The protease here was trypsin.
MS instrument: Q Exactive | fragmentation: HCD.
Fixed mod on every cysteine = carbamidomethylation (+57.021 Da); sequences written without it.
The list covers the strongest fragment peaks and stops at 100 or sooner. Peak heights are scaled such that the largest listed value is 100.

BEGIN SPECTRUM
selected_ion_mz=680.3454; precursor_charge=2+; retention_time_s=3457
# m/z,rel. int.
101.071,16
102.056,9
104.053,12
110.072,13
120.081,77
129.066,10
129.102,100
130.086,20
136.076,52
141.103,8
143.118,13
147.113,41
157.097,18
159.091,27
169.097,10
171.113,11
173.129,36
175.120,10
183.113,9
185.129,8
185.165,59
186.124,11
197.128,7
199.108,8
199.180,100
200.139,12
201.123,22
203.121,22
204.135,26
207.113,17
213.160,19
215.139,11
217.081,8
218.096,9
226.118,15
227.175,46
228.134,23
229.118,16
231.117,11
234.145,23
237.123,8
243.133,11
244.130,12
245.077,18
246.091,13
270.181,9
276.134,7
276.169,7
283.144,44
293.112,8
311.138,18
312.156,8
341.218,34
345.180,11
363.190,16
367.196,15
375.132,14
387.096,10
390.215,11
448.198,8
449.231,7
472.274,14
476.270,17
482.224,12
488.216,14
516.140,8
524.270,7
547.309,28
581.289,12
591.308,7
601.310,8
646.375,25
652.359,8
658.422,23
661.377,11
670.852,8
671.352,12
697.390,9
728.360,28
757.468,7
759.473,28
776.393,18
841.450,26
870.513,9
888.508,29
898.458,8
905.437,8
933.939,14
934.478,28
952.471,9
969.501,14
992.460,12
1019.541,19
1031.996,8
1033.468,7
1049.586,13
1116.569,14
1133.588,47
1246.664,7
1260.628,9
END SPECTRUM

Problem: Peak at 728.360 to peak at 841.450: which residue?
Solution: Between the peaks lies a gap of 113.090, matching leucine or isoleucine (L/I), for which the residue mass is 113.084.

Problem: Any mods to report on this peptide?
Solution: The answer is no.

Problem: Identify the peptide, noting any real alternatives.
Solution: VGSFQLFVDGYK, probable, 90%

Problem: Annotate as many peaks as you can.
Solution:
129.10 → a2+
120.08 → imm. F
136.08 → imm. Y
147.11 → y1+
728.36 → y6+
841.45 → y7+
130.09 → y1-NH3+
157.10 → b2+
101.07 → imm. Q
367.20 → y3+
226.12 → b3-H2O+
1116.57 → y9+
969.50 → y8+
482.22 → y4+
244.13 → b3+
671.35 → prec-H2O++
581.29 → y5+
1260.63 → y11+
952.47 → y8-NH3+

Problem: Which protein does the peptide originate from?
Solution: Phosphatidylinositol 4-kinase type 2 (PSYICH_LOCUS6068, A0A9P0G9R6), residues 221 to 232.

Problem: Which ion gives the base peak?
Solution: Peak m/z 129.102 -> a2+: the first 2 residues (VG), charge 1+, minus CO.